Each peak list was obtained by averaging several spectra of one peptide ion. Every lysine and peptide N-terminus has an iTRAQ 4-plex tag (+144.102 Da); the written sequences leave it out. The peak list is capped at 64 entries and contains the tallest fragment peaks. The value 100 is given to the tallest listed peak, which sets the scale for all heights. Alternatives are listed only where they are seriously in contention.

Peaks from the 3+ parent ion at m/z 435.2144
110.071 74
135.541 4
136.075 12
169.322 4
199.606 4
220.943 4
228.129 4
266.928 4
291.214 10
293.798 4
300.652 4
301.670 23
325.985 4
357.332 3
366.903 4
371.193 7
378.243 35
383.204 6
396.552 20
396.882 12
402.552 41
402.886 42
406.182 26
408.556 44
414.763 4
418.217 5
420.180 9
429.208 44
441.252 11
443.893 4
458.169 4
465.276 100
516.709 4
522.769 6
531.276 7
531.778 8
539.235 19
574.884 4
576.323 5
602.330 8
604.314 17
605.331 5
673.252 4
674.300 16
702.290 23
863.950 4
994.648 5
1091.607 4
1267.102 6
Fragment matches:
465.28,y3
110.07,imm(H)
429.21,precursor-H2O^3+
402.89,precursor-H3PO4^3+ 13C
402.55,precursor-H3PO4^3+
378.24,y2
702.29,b4
301.67,y4^2+
539.24,b3
604.31,b4-H3PO4
674.30,a4
136.08,imm(Y)
441.25,b3-H3PO4
291.21,y1
420.18,b5^2+
602.33,y4
371.19,b5-H3PO4^2+
383.20,y5^2+
228.13,int LN
Possible identities:
  S[Phospho]LNYHSSK - confident
PTMs: phosphorylation on S1 | Calculated mass: 1302.6213 Da | Matched intensity: 70% | Bond coverage: 5 of 7 | Order not fixed by the main ion series: S1-N3

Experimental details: The biological material was derived from Plasmodium falciparum. The peptide ions were fragmented by HCD.